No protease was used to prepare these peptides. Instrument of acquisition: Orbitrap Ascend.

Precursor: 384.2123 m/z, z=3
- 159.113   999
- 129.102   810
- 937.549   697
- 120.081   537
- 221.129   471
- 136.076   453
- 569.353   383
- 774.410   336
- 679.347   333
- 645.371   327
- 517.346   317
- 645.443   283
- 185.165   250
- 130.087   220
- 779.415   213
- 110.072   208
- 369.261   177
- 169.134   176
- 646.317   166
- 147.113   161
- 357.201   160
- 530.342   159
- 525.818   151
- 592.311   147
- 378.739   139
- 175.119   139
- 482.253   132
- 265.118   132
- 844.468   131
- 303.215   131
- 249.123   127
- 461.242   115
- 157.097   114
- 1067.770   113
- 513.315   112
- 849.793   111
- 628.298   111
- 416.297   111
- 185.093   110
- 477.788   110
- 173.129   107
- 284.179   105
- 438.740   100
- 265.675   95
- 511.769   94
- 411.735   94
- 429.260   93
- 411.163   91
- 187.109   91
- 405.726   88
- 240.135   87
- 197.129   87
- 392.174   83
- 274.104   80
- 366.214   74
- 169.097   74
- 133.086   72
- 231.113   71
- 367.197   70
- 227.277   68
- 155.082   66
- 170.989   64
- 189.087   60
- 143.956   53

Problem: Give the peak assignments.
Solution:
147.113  y1 +K
303.215  y2 +R
416.297  y3 +I
530.342  y4 +N
265.675  y4 2+
645.371  y5 +D
774.410  y6 +E
461.242  y7 2+ +F
511.769  y8 2+ +T
129.102  y1-H2O
130.087  y1-NH3
513.315  y4-NH3
120.081  immonium F

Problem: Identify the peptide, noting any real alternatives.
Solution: KTFEDNIRK (prob. 99%)

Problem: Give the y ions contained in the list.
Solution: y1, y2, y3, y4, y5, y6, y7 and y8.